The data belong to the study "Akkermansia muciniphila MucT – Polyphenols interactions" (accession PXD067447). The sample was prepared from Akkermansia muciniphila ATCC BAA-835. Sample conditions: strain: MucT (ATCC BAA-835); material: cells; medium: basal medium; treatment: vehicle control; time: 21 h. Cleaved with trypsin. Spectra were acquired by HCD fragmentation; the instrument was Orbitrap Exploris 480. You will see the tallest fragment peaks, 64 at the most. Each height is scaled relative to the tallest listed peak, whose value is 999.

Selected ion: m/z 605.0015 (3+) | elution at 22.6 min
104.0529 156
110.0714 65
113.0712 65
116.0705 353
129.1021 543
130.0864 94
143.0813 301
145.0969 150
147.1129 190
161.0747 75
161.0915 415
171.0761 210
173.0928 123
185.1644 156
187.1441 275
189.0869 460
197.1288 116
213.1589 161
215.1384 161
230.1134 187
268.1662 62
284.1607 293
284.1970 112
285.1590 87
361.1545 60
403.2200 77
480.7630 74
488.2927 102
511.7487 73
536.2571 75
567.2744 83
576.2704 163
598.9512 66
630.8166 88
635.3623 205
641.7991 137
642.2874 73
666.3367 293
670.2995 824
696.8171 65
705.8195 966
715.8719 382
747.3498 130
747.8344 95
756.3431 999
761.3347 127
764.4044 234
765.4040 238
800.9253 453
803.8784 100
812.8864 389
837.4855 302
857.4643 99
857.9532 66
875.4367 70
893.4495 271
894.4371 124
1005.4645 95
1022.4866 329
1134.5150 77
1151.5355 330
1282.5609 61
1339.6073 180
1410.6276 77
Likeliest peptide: VLAVVAQGDTLSEARQR [90%]
Chemical formula: C76H133N25O26; Calculated monoisotopic mass: 1811.9854 Da; Matched intensity: 15%; Bonds covered: 7 of 16; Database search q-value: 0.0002; Source protein: Phosphoribosylamine--glycine ligase (purD, B2UN65); Position in protein: 377-393
Fragment annotation: y15(2+) (800.9253), y13(2+) (715.8719), y12(2+) (666.3367), y14(2+) (765.4040), b2 (213.1589), a2 (185.1644), b3 (284.1970), y16(2+) (857.4643), y11(2+) (630.8166), y8(2+) (480.7630)
Probably mixed in: STLTAGMEEEEFRNAK, charge 3, m/z 604.95; its peaks: y1 (147.1129), b2 (189.0869), b4 (403.2200), y4 (488.2927), y5 (635.3623), y6 (764.4044), y7 (893.4495), y8 (1022.4866), y9 (1151.5355), y12 (1410.6276)